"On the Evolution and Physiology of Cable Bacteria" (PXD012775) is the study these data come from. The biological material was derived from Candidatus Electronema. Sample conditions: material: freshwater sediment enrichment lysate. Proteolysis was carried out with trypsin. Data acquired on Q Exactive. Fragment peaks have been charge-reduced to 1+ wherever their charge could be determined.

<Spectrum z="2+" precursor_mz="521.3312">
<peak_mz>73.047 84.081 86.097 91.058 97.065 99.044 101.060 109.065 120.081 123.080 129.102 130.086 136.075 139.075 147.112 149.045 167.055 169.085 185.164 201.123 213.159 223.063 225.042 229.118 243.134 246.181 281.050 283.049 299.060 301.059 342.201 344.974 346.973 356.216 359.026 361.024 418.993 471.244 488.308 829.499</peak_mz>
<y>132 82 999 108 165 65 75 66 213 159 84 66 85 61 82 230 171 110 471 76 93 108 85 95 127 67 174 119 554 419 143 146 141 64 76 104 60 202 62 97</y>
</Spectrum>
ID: VLDLIELVK
Confidence: very strong
Error: -0.3 ppm
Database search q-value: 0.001
From protein: Lipoprotein (CDV28_1187, A0A521G130)
Observed mass: 1040.648 Da
Stretches of unproven order: V1-L2, D3-I5, E6-L7
Peak identities:
ion	m/z
imm(L/I)	86.097
a2+	185.164
int(DLIE)	471.244
int(LDL)	342.201
y7+	829.499
b2+	213.159
y1-H2O+	129.102
imm(K-NH3)	84.081
y1+	147.112
y2+	246.181
y1-NH3+	130.086
int(LIE)	356.216
y4+	488.308